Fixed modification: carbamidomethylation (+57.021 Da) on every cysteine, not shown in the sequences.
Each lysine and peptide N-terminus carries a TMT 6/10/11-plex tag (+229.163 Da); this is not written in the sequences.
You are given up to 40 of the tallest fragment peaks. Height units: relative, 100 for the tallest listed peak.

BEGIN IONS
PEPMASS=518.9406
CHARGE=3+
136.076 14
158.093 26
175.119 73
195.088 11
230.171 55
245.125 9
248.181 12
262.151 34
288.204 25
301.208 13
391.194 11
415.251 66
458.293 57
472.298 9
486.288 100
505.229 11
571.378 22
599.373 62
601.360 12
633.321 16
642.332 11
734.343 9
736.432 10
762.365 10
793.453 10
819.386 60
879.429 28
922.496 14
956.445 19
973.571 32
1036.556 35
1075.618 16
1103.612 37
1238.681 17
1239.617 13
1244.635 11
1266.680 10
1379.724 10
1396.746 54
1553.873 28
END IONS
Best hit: ANALHGELEESR - 99%
Modifications: only the fixed ones | Precursor mass error: -0.1 ppm | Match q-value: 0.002 | Neutral mass: 1553.800 Da | Order not shown by the fragments: L8-E9
Assigned peaks: 486.288 b3, 175.119 y1, 415.251 b2, 599.373 b4, 819.386 y7, 458.293 a3, 230.171 tag ion, 262.151 y2, 158.093 y1-NH3, 571.378 a4, 956.445 y8, 633.321 y5, 922.496 b7, 301.208 b1, 391.194 y3, 195.088 HG internal, 762.365 y6, 736.432 b5, 793.453 b6, 245.125 y2-NH3

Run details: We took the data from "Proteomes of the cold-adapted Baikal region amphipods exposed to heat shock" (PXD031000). Sample details: organism: Eulimnogammarus verrucosus; material: whole body; mixed conditions: heat shock (24.6 °C, 24 h), control 6 °C before and after exposition, pooled reference. For digestion, trypsin was used. Instrument = Q Exactive. Fragment peaks have been charge-reduced to 1+ wherever their charge could be determined.